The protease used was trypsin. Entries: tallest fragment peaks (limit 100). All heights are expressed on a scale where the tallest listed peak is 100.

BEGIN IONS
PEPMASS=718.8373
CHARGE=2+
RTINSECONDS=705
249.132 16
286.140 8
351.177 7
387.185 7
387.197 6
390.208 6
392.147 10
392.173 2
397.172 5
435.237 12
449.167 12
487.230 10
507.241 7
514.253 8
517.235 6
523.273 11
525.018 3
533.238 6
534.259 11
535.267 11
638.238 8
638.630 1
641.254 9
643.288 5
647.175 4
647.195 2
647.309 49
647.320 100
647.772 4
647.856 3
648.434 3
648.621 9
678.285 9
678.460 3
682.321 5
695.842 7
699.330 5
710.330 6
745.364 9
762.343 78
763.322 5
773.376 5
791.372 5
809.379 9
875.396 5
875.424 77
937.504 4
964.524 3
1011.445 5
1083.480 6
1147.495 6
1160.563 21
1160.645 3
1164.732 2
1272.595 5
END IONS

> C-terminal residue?
Arginine (R).

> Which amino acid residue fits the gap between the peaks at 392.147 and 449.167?
Gap 57.020: glycine (G), residue mass 57.021.

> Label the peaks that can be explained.
435.237  y3 +YPR
647.320  y5 +PD
762.343  y6 +D
875.424  y7 +L
523.273  y9²⁺ +GI
1160.563  y10 +D
392.147  b3 +FED
449.167  b4 +G
533.238  y4-NH3
1272.595  y11-NH3
1147.495  b10-H2O
710.330  precursor-NH3²⁺
286.140  int DGI

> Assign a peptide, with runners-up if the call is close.
FEDGILDPDYPR (prob. 99%)

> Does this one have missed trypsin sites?
No site was missed.

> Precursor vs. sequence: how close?
The calculated m/z comes out at 718.8383, for an error of -1.3 ppm.

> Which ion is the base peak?
m/z 647.320, ion y5, the last 5 residues (PDYPR), charge 1+.

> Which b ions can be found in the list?
b3 and b4.